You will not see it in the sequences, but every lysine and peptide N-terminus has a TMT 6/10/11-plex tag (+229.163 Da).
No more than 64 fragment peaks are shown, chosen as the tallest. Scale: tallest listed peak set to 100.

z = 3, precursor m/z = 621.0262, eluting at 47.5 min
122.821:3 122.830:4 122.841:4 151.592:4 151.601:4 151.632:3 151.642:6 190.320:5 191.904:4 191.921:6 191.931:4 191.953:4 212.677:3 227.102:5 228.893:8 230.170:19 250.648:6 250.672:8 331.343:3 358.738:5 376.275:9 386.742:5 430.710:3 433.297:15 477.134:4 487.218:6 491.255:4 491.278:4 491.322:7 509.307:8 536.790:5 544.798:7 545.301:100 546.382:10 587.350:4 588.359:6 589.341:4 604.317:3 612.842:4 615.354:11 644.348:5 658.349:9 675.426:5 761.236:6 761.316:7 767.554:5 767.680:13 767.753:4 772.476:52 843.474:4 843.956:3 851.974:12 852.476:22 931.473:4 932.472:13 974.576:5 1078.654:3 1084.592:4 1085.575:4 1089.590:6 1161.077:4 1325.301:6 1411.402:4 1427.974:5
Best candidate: KESGNDPELGK (very strong, 99%)
Mods: only the fixed ones
Calculated monoisotopic mass: 1860.0561 Da
Error: +0.3 ppm
Measured neutral mass: 1860.057 Da
Order not fixed by the main ion series: K1-E2, S3-N5
Explained peaks:
mz,ion
227.102,internal PE
230.170,intact tag
358.738,b2^2
376.275,y1
386.742,y5^2
433.297,y2
536.790,b6-NH3^2
545.301,b6^2
546.382,y3
615.354,parent-NH3^3
658.349,b8^2
675.426,y4
772.476,y5
974.576,b5
1089.590,b6

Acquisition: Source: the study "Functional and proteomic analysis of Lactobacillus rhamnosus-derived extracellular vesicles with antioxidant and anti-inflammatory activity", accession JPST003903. In terms of species, the sample is from Lacticaseibacillus rhamnosus. The study compares the proteomes of naturally secreted extracellular vesicles (EVs) and artificially generated cell-derived vesicles (CDVs) from a water kefir isolate of Lactobacillus rhamnosus. The vesicle types were also compared in antioxidant and anti-inflammatory cell assays. Six samples were TMT 6-plex labelled and pooled into one LC-MS/MS run. Sample conditions: strain: BS-Pro-8 (KCTC 15876BP); material: bacterial vesicles (extracellular vesicles and cell-derived vesicles, pooled); method: TMT 6-plex, nano-LC C18, Orbitrap Exploris 480; tmt channels: extracellular vesicles and cell-derived vesicles. For digestion, trypsin was used. Fragmentation was carried out by HCD.